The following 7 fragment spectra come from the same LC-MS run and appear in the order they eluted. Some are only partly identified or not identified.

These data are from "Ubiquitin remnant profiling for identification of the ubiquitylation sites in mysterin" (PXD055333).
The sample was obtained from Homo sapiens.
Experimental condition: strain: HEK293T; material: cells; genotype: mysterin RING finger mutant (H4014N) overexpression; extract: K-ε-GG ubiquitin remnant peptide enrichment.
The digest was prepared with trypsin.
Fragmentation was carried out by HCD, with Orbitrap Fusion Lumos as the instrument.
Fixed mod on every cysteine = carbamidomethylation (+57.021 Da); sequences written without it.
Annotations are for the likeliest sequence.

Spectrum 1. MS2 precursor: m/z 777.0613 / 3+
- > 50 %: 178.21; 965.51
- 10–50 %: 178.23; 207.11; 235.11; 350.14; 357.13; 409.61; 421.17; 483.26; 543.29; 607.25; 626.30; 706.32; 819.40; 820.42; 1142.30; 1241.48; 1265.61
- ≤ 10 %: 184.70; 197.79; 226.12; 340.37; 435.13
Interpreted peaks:
207.11 → a2+
235.11 → b2+
350.14 → b3+
421.17 → b4+
483.26 → y8++
607.25 → internal-PQDEH
706.32 → internal-PQDEHV
965.51 → y8+
Possible sequences:
* AYDAVAK(+114.04)CSLAVPQDEHVIK at M+1 - tentative, 60%
* another sequence or form - tentative, 40%

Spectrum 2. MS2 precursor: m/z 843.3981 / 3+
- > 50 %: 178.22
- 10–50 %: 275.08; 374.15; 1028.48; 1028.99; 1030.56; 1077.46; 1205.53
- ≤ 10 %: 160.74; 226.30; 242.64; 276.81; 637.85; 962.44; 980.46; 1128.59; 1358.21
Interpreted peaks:
275.08 → b2+
374.15 → b3+
962.44 → y7+
1028.48 → y15++
1077.46 → y8+
1205.53 → y9+
Possible sequences:
* CNVVPHFNK(+114.04)IQDFNDTFYR - fairly confident, 90%
Mass error: +0.9 ppm; Cleavages seen: 6 of 18; Protein match: NEDD8-activating enzyme E1 catalytic subunit (UBA3, Q8TBC4); Residues the ladder does not order: C1-N2, P5-I10, F13-R19

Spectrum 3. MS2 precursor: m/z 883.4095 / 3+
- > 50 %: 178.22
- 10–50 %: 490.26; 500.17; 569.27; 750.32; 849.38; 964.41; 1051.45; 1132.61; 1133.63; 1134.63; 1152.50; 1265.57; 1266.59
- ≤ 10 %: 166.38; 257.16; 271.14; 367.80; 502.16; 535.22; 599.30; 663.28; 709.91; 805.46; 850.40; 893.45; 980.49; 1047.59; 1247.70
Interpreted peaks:
535.22 → y4+
569.27 → b3+
663.28 → y5+
750.32 → y6+
849.38 → y7+
893.45 → b6+
964.41 → y8+
980.49 → b7+
1051.45 → y9+
1152.50 → y10+
1265.57 → y11+
Possible sequences:
* YK(+114.04)YPNISCELLTSDVSQMNDR at M+1 - confident, 99%
Cleavages seen: 11 of 20; Protein match: Serine/threonine-protein phosphatase 6 regulatory subunit 3 (PPP6R3, Q5H9R7); Residues the ladder does not order: Y1-Y3, P4-I6, C8-L10, M18-R21

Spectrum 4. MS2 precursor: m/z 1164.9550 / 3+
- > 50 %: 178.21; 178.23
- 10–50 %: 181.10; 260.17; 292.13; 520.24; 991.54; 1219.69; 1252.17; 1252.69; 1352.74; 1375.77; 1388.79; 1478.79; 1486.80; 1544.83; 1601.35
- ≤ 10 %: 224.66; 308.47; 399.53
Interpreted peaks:
292.13 → b2+
520.24 → b4+
1219.69 → y11+
1252.17 → y23++
1375.77 → y13+
1486.80 → y28++
Possible sequences:
* YQLDPTASISAK(+114.04)VNNSSLIGVGYTQTLRPGVK at M+1 - tentative, 55%
* another sequence or form - tentative, 45%

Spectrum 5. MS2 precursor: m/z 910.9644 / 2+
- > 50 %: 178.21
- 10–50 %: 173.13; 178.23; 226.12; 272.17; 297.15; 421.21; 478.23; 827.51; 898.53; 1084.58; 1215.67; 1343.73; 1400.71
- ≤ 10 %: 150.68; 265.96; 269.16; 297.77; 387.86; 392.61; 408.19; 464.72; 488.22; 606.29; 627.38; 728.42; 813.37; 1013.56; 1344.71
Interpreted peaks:
173.13 → a2+
226.12 → internal-GPA
297.15 → internal-GPAA
421.21 → y4+
478.23 → y5+
606.29 → y6+
728.42 → b6+
827.51 → b7+
898.53 → b8+
1013.56 → b9+
1084.58 → b10+
1400.71 → b13+
Possible sequences:
* SLAK(+114.04)TIVADAMQGPAAY - confident, 99%
Mass error: +0.2 ppm; Cleavages seen: 8 of 16; Protein match: E3 ubiquitin-protein ligase RNF213 (RNF213, Q63HN8); Residues the ladder does not order: S1-I6, P14-Y17

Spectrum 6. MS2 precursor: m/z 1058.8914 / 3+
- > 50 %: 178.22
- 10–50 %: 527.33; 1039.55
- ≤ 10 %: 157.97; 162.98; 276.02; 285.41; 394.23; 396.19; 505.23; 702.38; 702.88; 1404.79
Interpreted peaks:
505.23 → b4+
527.33 → y5+
702.38 → y14++
702.88 → y14++ iso1
1039.55 → y10+
Possible sequences:
* DELFLQLAK(+114.04)QTSGPAGPPGLPATQDPAALR at M+1 - tentative, 60%
* another sequence or form - tentative, 40%

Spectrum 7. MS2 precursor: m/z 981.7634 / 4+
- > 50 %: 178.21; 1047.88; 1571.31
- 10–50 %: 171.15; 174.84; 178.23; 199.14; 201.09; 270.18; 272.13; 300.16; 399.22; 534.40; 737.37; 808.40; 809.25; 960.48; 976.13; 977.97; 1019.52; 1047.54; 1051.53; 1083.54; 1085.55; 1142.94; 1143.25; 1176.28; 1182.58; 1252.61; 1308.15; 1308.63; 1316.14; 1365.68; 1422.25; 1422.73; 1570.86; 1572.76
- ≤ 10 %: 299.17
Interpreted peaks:
171.15 → a2+
199.14 → b2+
270.18 → b3+
272.13 → internal-VGD
300.16 → internal-VAE
399.22 → b4+
1047.54 → y27+++
1047.88 → y27+++ iso1
1316.14 → y22++
1365.68 → y23++
Possible sequences:
* VVAEVGDIPTVLVQNKIDLLDDSCIK(+114.04)NEEAEALAK at M+1 - doubtful, 25%
* VVAEVGDIPTVLVQNK(+114.04)IDLLDDSCIKNEEAEALAK at M+1 - doubtful, 20%
* VVAEVGDIPTVLVQNKIDLLDDSCIKNEEAEALAK(+114.04) at M+1 - doubtful, 15%
* another sequence or form - tentative, 40%
Same sequence; the site is what is uncertain.